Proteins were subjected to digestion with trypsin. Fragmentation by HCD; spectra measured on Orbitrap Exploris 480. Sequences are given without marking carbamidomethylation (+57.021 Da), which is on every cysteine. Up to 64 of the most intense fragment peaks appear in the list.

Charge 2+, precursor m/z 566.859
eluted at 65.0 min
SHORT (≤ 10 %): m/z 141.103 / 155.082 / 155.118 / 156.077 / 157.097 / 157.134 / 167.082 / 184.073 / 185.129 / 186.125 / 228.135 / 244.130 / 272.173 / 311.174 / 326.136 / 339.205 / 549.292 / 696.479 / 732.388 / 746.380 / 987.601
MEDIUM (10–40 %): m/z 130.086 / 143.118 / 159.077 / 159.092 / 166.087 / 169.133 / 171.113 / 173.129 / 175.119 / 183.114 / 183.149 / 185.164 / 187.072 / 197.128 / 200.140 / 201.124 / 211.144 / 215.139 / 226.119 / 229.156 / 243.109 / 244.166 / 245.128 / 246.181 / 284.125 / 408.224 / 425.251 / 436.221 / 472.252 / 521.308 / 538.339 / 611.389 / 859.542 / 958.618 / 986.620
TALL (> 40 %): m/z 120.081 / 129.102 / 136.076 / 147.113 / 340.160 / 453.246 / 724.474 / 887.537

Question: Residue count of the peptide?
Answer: 9 amino acid residues.

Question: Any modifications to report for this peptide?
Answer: No, none.

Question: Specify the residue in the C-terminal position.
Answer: Lysine, i.e. K.

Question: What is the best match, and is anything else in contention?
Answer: RLVELLYVK
ID confidence: strong
Not ruled out: none

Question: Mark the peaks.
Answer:
- 136.076: imm(Y)
- 129.102: y1-H2O
- 887.537: b7
- 147.113: y1
- 724.474: b6
- 130.086: y1-NH3
- 611.389: b5
- 246.181: y2
- 859.542: a7
- 229.156: y2-NH3
- 696.479: a6

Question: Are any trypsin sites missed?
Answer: 1, located after R1.

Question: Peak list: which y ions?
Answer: y1 and y2.